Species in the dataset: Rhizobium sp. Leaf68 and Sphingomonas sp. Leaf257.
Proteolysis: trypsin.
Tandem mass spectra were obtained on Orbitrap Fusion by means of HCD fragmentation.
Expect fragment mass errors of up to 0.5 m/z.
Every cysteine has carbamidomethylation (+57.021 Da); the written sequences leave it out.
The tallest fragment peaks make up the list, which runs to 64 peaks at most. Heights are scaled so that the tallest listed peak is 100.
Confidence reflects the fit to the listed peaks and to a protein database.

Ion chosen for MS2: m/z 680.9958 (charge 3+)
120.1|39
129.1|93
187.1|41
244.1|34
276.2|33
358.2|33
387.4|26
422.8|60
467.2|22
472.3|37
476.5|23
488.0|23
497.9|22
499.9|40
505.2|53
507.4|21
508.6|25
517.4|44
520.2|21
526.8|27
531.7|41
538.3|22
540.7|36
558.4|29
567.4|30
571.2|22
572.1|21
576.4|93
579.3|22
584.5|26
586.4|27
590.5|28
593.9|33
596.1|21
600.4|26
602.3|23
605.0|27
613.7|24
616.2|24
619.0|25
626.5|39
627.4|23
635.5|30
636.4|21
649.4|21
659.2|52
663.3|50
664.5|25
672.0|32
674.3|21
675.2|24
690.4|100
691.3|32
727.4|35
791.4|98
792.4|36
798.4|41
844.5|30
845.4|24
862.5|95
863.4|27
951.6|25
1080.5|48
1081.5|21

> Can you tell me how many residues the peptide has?
18 residues long.

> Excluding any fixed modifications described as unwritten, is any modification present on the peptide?
Yes. Reportable: oxidation on M5 and oxidation on M15.

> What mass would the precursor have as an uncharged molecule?
With 1.00728 as the proton mass, (m/z − 1.00728) × 3 = 2039.966 Da.

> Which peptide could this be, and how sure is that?
FKQLM(ox)ETGEVATNAM(ox)NPK (prob. 0.99)

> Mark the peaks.
y2 = 244.1; y3 = 358.2; y4 = 505.2; y5 = 576.4; y6 = 690.4; y7 = 791.4; y8 = 862.5; b2 = 276.2; b4 = 517.4; b8 = 951.6; b8²⁺ = 476.5; b9 = 1080.5; b9²⁺ = 540.7; b10²⁺ = 590.5; y1-H2O = 129.1; y5-H2O = 558.4; parent-H2O³⁺ = 675.2; immonium F = 120.1; y6 M+1 = 691.3; y7 M+1 = 792.4; y8 M+1 = 863.4; b9 M+1 = 1081.5

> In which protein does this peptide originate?
SRPBCC family protein (N4G62_01640, A0ABU5LLC8, Sphingomonas sanguinis), residues 172 to 189.